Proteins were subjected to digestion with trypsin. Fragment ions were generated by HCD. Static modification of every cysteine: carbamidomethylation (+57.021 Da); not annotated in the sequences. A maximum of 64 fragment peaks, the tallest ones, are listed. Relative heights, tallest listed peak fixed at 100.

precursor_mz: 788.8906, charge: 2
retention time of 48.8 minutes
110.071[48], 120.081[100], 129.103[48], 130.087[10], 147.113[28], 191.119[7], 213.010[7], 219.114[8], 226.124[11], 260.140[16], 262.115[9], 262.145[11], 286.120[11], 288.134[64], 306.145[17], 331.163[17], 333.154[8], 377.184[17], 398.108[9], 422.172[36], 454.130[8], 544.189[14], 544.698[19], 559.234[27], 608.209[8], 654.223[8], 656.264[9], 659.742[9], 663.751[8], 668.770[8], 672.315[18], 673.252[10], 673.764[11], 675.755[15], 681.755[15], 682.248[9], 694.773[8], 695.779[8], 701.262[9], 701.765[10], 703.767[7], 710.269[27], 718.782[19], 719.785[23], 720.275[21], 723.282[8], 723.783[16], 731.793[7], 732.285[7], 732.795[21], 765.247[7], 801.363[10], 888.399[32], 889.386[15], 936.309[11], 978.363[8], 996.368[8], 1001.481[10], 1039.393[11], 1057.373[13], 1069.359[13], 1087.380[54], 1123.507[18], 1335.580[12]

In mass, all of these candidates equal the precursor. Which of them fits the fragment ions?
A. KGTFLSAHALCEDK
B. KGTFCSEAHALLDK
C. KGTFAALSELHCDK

C; KGTFAALSELHCDK. Count the b and y ions that match: 2 for A, 2 for B and 8 for C.

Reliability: 99%
Labelled peaks: immonium H = 110.071; immonium F = 120.081; y1-H2O = 129.103; y1-NH3 = 130.087; y1 = 147.113; y2 = 262.145; int. GTF-H2O = 288.134; int. GTF = 306.145; int. GTFA = 377.184; y3 = 422.172; y4 = 559.234; y5 = 672.315; y6 = 801.363; y7 = 888.399; y8 = 1001.481